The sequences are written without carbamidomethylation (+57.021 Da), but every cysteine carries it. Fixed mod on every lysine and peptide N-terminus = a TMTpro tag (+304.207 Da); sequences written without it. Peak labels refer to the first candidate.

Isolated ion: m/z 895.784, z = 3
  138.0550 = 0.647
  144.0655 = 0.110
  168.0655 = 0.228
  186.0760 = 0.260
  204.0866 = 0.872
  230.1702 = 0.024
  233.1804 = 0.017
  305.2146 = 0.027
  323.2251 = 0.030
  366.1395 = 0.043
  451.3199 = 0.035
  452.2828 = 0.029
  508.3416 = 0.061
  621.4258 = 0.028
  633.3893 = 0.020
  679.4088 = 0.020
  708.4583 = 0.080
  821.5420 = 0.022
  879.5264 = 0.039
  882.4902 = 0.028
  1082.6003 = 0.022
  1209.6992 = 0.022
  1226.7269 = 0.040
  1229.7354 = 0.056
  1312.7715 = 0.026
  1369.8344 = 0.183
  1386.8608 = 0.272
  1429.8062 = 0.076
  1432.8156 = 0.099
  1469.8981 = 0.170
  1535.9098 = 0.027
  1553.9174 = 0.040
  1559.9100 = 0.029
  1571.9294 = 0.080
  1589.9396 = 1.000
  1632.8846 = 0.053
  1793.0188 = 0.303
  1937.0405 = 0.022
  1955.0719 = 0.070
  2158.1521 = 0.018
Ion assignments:
451.3199,y1
508.3416,y2
621.4258,y3
708.4583,y4
821.5420,y5
452.2828,b1
679.4088,b3
879.5264,b5
138.0550,HexNAc fragment oxonium
144.0655,HexNAc fragment oxonium
168.0655,HexNAc-2H2O oxonium
186.0760,HexNAc-H2O oxonium
204.0866,HexNAc oxonium
366.1395,HexHexNAc oxonium
1386.8608,Y0
1589.9396,Y1
1793.0188,Y2
1955.0719,Y3
305.2146,cleaved tag
Best candidate: FN[+1298.4760]ISLGK - probable
Molecular formula: C102[13C]14H191N15[15N]4O51; Calculated mass: 2684.3287 Da; Intensity explained: 79%; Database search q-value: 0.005; Species: Rattus norvegicus; Order taken from the database: none

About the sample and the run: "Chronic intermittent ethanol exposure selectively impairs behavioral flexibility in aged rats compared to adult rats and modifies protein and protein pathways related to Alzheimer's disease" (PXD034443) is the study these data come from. The material is from Rattus norvegicus. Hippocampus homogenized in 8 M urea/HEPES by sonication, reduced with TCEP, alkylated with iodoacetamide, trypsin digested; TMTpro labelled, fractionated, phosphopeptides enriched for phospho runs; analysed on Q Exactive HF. Sample details: material: hippocampus; time: aged (70 weeks old at start); tmt mix: ethanol gavage and water gavage rats; fraction: 5. The protease used was trypsin. Acquisition was done on Q Exactive HF.